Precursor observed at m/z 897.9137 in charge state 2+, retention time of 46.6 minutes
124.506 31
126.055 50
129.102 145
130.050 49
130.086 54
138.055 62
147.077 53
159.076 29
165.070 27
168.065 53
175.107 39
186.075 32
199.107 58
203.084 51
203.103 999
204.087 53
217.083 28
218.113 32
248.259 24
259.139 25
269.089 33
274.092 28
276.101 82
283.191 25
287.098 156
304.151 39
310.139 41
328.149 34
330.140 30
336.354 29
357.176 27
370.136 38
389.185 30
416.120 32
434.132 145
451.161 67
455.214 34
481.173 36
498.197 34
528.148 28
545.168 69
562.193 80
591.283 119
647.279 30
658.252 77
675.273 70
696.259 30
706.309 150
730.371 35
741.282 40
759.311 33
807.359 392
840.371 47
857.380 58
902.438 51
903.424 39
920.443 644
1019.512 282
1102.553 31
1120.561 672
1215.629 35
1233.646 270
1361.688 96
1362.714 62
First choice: DGNM(ox)QLTVLTDRSQGGS
Probability: 99%
Also possible: n/a
Modified residues: oxidation on M4 | Chemical formula: C70H119N23O30S | Precursor mass error: -4.8 ppm | Intensity explained: 60% | Taxon: Homo sapiens
Fragment matches:
217.08: TD internal
269.09: b3-18
276.10: M(ox)Q internal
287.10: b3
330.14: y4-18
370.14: b4-64
389.19: M(ox)QL internal
416.12: b4-18
434.13: b4
498.20: b5-64
545.17: b5-17
562.19: b5
591.28: y6
647.28: a6
658.25: b6-17
675.27: b6
706.31: y7
807.36: y8
857.38: b8-18
902.44: y9-18
903.42: y9-17
920.44: y9
1019.51: y10
1102.55: y11-18
1120.56: y11
1215.63: y12-18
1233.65: y12
1361.69: y13

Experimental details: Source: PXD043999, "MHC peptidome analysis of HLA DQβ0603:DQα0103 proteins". The sample was sourced from Homo sapiens. Recorded for this sample: material: EBV-transformed B cell line, HLA-DQ peptidome. Was there a digestion step? No, the peptides were measured without protease treatment. Setup: Q Exactive, HCD.